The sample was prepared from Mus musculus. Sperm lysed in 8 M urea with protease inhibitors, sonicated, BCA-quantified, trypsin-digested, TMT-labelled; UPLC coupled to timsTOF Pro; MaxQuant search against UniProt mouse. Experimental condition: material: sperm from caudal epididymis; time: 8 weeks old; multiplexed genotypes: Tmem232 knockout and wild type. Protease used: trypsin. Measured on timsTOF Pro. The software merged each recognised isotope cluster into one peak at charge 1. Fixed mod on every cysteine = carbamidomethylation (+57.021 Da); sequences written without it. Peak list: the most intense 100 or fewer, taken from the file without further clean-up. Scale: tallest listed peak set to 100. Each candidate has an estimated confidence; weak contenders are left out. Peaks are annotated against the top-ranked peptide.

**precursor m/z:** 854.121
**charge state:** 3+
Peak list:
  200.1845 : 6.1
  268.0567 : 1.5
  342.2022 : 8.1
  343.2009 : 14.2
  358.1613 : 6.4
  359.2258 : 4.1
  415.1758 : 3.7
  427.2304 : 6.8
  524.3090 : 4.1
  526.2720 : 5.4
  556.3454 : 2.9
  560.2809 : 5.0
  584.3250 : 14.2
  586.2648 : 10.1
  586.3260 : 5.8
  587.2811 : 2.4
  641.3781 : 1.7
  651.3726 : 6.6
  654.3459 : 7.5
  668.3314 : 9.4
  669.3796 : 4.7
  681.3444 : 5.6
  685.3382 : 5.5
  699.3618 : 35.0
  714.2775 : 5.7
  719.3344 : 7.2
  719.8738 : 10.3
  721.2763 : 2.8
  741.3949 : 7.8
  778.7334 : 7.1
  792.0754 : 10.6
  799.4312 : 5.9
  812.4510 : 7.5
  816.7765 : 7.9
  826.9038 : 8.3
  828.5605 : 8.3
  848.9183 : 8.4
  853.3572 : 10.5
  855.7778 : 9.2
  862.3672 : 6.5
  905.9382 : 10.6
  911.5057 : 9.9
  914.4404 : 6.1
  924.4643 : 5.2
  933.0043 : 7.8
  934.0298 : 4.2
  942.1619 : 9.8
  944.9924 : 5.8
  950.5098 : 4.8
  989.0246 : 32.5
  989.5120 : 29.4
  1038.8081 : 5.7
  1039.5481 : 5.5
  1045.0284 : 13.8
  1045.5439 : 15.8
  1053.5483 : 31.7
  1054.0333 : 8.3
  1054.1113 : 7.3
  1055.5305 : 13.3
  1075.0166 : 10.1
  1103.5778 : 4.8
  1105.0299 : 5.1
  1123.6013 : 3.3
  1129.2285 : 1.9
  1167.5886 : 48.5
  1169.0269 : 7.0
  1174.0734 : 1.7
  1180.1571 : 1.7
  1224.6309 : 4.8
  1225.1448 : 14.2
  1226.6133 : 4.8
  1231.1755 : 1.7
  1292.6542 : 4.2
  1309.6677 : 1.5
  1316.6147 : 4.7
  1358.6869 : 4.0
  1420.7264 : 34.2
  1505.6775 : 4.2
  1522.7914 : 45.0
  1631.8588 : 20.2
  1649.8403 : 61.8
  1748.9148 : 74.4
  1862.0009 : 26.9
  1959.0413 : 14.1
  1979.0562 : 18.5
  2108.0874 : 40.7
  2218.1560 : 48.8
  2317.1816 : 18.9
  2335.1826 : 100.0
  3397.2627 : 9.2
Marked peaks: y(9)++ at 526.2720, y(12)+ at 1420.7264, y(14)+ at 1649.8403, y(15)+ at 1748.9148, y(16)+ at 1862.0009, y(17)++ at 989.0246, y(18)++ at 1053.5483, y(20)++ at 1167.5886, y(20)+++ at 778.7334, b(3)+ at 342.2022, b(5)+ at 584.3250, b(6)+ at 699.3618, b(7)+ at 812.4510, b(8)+ at 911.5057, b(9)+ at 1039.5481, b(16)++ at 944.9924, y(14)-H2O+ at 1631.8588, y(17)-H2O+ at 1959.0413, y(18)-NH3++ at 1045.0284, y(20)-NH3+ at 2317.1816, b(6)-H2O+ at 681.3444, b(10)-NH3+ at 1123.6013, int DLE at 358.1613
Leading candidate: ILDLEDLVQTLQQHQNNAALQR, 99%
PTMs: none | Chemical formula: C109H182N34O37 | Theoretical neutral mass: 2559.3405 Da | Backbone bonds with an ion: 11 of 21 | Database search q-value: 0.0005 | From protein: UBX domain-containing protein 11 (Ubxn11, Q9D572) | Position in protein: 102-123 | Protein's organism: Mus musculus | Order not fixed by the main ion series: L11-Q13, H14-N16, N17-R22